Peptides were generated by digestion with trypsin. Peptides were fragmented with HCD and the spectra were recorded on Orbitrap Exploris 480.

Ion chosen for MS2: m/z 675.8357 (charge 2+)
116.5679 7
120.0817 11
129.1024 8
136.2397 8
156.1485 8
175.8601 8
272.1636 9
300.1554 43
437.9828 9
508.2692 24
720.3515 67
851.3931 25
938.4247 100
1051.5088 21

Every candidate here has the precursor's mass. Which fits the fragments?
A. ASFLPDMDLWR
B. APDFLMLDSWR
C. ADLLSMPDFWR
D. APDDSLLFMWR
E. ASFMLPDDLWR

C. b and y ions that find a matching peak: 1 for A, 0 for B, 6 for C, 0 for D and 0 for E.

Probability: 0.99
Fragment annotation: 938.4247 [y7], 720.3515 [y5], 300.1554 [b3], 851.3931 [y6], 508.2692 [y3], 1051.5088 [y8], 120.0817 [F immonium], 272.1636 [a3]